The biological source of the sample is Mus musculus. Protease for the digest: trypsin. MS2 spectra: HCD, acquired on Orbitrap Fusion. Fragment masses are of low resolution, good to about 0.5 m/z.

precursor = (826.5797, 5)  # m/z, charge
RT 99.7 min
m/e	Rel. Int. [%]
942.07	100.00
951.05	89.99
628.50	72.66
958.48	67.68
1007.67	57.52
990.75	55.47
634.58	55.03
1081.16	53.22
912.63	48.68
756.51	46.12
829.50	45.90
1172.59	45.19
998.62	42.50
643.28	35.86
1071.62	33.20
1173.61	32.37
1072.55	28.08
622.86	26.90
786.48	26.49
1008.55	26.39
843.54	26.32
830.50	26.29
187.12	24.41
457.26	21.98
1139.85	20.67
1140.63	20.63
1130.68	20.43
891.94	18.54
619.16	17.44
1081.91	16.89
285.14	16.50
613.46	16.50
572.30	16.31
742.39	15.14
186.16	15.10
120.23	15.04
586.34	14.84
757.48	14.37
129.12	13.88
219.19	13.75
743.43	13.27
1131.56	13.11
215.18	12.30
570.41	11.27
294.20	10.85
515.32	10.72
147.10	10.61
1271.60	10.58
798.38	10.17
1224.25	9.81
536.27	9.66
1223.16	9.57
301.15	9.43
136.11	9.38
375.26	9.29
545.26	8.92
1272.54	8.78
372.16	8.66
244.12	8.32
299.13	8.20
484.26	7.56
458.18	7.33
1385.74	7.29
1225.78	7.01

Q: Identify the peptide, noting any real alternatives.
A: DQGSRHDSEQDNSDNNTIFVQGLGENVTIESVADYFK [0.99]

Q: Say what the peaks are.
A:
120.23	immonium F
129.12	y_1-H2O
136.11	immonium Y
147.10	y_1
244.12	b_2
294.20	y_2
301.15	b_3
457.26	y_3
458.18	y_3 M+1
536.27	y_9^2
572.30	y_4
628.50	b_11^2
643.28	y_5
742.39	y_6
786.48	b_14^2 or y_14^2
829.50	y_7
830.50	y_7 M+1
843.54	b_15^2
951.05	b_17^2
958.48	y_8
998.62	b_18-H2O^2
1007.67	b_18^2
1071.62	y_9
1072.55	y_9 M+1
1081.16	b_19^2
1130.68	b_20^2
1172.59	y_10
1173.61	y_10 M+1
1271.60	y_11
1272.54	y_11 M+1
1385.74	y_12

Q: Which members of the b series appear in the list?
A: b2, b3, b11, b15, b17, b18, b19 and b20.